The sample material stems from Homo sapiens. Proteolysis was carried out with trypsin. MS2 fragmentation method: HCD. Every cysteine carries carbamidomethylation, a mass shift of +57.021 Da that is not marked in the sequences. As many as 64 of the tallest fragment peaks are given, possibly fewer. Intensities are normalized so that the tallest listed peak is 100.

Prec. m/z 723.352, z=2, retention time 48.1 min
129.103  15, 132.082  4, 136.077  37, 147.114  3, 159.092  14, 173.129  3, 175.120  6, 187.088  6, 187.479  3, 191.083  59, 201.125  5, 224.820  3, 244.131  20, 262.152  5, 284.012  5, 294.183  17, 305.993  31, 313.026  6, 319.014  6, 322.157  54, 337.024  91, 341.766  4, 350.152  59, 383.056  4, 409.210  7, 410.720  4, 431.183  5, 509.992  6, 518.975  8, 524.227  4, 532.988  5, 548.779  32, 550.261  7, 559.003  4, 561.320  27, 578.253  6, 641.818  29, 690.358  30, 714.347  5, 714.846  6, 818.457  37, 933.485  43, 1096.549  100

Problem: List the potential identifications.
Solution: YWYDKEWLSR [99%]

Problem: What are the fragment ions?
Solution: Imm-Y = 136.077; Imm-W = 159.092; LS-28 internal = 173.129; y1 = 175.120; LS internal = 201.125; DK internal = 244.131; y2 = 262.152; a2 = 322.157; b2 = 350.152; y8(2+) = 548.779; y4 = 561.320; y9(2+) = 641.818; y5 = 690.358; parent-18(2+) = 714.347; parent-18(2+) 13C = 714.846; y6 = 818.457; y7 = 933.485; y8 = 1096.549

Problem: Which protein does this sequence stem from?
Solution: PHD finger protein 20 (PHF20, Q9BVI0), residues 709 to 718.

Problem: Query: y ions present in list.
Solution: y1, y2, y4, y5, y6, y7, y8 and y9.